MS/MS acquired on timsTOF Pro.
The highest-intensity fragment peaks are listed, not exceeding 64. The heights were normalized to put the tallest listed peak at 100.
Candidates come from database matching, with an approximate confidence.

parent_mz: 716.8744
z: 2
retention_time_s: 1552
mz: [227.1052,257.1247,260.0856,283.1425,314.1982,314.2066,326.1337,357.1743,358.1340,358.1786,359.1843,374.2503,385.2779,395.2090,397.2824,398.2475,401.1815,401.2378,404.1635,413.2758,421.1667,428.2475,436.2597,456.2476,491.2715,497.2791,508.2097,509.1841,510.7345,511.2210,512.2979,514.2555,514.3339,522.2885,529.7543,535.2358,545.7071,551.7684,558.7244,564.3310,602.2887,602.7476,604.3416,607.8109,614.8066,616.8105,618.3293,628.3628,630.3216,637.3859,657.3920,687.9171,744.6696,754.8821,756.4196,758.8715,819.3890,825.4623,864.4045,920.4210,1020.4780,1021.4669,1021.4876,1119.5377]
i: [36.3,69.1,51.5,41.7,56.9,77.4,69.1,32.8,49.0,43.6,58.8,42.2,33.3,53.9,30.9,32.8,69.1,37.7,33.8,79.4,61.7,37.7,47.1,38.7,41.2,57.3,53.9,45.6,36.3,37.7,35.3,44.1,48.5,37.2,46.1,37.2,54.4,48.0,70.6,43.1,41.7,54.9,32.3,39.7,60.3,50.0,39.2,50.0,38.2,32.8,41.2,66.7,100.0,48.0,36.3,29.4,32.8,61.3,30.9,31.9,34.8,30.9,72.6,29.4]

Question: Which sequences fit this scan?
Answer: TVLVTGGAGYIGSHT - very high

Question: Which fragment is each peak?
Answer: b4+ 413.28, b3+ 314.21, y2+ 257.12, y4+ 401.18, y13++ 616.81, b7+ 628.36, y5+ 514.26, y13-H2O++ 607.81, y11++ 510.73, b9+ 756.42, y11+ 1020.48, a4+ 385.28, y12+ 1119.54

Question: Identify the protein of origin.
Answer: UDP-glucose 4-epimerase (LOC101504754, A0A1S2YXI1, Cicer arietinum), residues 47 to 61 (shared; other genes: 1).

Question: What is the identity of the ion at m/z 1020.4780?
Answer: Ion y11+ is the peak at m/z 1020.4780: the last 11 residues (TGGAGYIGSHT), charge 1+.

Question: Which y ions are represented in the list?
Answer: y2, y4, y5, y11, y12 and y13.

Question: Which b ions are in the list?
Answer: b3, b4, b7 and b9.